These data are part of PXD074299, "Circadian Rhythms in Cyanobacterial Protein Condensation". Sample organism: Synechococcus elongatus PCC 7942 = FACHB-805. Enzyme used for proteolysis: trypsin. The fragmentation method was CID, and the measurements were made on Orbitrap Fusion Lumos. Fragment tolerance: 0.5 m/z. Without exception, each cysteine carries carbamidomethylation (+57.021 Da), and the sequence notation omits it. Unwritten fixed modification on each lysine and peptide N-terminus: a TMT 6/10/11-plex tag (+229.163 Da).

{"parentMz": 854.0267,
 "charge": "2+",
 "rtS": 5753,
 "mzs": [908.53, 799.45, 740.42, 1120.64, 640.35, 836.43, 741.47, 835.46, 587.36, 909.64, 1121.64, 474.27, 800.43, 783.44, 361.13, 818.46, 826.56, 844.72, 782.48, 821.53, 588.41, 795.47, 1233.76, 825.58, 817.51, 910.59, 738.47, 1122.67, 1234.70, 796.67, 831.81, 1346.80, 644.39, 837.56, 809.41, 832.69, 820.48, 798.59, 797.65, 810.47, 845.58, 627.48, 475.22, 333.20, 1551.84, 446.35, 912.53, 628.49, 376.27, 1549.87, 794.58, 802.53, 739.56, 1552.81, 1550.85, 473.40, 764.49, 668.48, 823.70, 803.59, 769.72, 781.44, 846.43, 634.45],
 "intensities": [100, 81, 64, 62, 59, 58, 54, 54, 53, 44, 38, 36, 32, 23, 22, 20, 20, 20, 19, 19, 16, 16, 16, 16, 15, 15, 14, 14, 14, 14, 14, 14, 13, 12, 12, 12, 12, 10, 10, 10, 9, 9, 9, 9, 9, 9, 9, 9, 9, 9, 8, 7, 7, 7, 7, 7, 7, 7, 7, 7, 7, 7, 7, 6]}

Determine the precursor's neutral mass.
1706.039 Da, obtained as 2 × (m/z − 1.00728).

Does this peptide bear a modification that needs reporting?
No, none.

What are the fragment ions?
y7 at 795.47 | y8 at 908.53 | y10 at 1120.64 | y11 at 1233.76 | y12 at 1346.80 | b1 at 361.13 | b2 at 474.27 | b3 at 587.36 | b5 at 799.45 | b6 at 912.53 | b8 at 1122.67 | b5-H2O at 781.44 | a1 at 333.20 | a2 at 446.35 | b2 M+1 at 475.22 | b3 M+1 at 588.41 | b5 M+1 at 800.43 | y8 M+1 at 909.64 | y10 M+1 at 1121.64 | y11 M+1 at 1234.70

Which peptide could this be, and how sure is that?
MILPDLPLPTVIR
Probability: 0.99
Other candidates: -

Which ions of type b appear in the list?
b1, b2, b3, b5, b6 and b8.

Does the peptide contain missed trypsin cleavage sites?
Missed sites: 0.